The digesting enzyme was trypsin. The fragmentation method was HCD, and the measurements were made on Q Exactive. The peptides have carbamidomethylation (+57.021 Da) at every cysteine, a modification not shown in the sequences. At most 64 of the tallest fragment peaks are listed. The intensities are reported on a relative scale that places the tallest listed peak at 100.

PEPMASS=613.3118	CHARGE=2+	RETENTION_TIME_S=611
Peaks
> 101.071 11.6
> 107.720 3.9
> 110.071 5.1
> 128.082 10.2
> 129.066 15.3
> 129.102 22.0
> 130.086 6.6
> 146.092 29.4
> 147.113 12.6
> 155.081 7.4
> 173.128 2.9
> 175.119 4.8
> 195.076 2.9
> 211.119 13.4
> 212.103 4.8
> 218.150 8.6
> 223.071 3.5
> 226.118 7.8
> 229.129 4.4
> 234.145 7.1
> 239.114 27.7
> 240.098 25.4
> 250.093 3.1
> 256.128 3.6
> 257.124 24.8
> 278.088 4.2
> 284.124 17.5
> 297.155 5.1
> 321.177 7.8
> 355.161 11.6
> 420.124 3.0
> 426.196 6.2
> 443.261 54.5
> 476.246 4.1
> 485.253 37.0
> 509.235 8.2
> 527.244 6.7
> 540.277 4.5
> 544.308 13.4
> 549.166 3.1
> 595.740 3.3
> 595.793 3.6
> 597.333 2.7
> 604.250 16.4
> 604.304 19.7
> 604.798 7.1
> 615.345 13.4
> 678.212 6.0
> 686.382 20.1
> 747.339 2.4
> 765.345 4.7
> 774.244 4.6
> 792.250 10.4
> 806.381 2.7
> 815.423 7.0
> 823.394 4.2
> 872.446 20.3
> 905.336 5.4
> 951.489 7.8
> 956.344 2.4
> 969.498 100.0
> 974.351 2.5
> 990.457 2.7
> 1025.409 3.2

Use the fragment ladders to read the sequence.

Given a precursor m/z of 613.3118 and a charge of 2+, the neutral mass equals 1224.609 Da.

The y series goes from the C-terminus, and its starting value is water plus a proton (19.018):
y1 147.113: +128.095 = K
y2 218.150: +71.037 = A
y4 443.261: +225.111 = tentatively P + Q, order unknown
y5 544.308: +101.047 = T
y6 615.345: +71.037 = A
y7 686.382: +71.037 = A
y8 815.423: +129.041 = E
y9 872.446: +57.023 = G
y10 969.498: +97.052 = P
From the final y ion to the full peptide (MH+): 256.12 = maybe Q + Q

Result: [256.12]PGEAAT[225.111]AK, incomplete where a mass is shown.

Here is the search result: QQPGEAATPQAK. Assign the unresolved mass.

- QQ: calculated 256.117, observed 256.12
- PQ: calculated 225.111, observed 225.111
The whole peptide comes to 1224.610 Da, against 1224.609 measured.

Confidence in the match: firm, 99%
Annotated peaks:
ion	m/z
y10	969.50
y4	443.26
y10^2	485.25
b2-H2O	239.11
b2-NH3	240.10
b2	257.12
y1-H2O	129.10
y9	872.45
y7	686.38
parent-H2O^2	604.30
int PGE	284.12
y5	544.31
y6	615.35
y1	147.11
int PGEA	355.16
a1	101.07
y2	218.15
int QP	226.12
y10-H2O	951.49
int PG	155.08
parent-NH3^2	604.80
y8	815.42
int PGEAAT	527.24
y1-NH3	130.09
int PGEAA	426.20
int PQA	297.16
b8-H2O	765.35
y11-H2O^2	540.28
a2	229.13
y10-H2O^2	476.25
b10-H2O	990.46
y6-H2O	597.33